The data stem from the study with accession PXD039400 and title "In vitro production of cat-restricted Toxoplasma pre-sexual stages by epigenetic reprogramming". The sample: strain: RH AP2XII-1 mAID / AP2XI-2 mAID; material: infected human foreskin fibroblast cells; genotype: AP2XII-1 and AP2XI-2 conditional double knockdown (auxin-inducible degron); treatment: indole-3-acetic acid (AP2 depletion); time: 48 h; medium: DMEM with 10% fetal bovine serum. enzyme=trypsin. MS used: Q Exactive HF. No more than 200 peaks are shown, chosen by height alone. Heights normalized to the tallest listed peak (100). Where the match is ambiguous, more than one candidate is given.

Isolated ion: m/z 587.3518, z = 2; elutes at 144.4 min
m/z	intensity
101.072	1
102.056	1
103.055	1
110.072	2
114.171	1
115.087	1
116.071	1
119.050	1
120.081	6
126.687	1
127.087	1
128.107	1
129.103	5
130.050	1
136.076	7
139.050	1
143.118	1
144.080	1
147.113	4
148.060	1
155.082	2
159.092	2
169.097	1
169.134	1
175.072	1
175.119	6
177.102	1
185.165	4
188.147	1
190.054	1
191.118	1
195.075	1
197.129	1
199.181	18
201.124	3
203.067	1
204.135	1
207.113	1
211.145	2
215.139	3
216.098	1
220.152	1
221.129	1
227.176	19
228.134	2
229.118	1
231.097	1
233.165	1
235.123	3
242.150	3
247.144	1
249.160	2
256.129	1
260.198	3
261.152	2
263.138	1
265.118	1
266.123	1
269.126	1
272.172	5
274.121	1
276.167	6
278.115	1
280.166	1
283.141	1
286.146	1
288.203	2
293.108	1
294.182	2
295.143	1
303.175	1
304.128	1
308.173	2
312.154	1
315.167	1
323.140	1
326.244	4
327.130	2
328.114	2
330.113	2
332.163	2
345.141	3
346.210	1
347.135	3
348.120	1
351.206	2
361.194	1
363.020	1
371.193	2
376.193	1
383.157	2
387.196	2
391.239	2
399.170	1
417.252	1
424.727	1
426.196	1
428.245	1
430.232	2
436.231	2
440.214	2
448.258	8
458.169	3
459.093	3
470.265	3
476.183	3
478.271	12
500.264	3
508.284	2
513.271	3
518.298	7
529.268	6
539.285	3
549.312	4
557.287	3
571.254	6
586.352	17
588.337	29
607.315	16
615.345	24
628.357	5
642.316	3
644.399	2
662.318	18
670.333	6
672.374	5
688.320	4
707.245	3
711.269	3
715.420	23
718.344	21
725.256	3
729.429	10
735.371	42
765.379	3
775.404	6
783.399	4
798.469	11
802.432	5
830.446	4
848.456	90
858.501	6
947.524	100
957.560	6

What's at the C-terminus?
That is lysine (K).

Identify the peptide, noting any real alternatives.
LLVLQESMIK (almost certain)

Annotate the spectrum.
101.07 (Q immonium); 102.06 (E immonium); 129.10 (y_1-H2O); 147.11 (y_1); 199.18 (a_2); 227.18 (b_2); 242.15 (internal-LQ); 260.20 (y_2); 326.24 (b_3); 327.13 (internal-QES-H2O); 330.11 (internal-ESM-H2O); 332.16 (internal-SMI); 345.14 (internal-QES); 348.12 (internal-ESM); 371.19 (internal-LQE); 391.24 (y_3); 424.73 (y_7++); 470.27 (internal-VLQE); 476.18 (internal-QESM); 478.27 (y_4); 607.32 (y_5); 718.34 (y_6-NH3); 735.37 (y_6); 830.45 (y_7-H2O); 848.46 (y_7); 947.52 (y_8)

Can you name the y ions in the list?
y1, y2, y3, y4, y5, y6, y7 and y8.

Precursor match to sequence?
Error in ppm: +4.4 (calculated m/z 587.3492).

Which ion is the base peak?
The signal at m/z 947.524 is annotated y_8: the last 8 residues (VLQESMIK), charge 1+.

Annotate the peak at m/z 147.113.
What appears at m/z 147.113 is y_1, namely the last residue (K), charge 1+.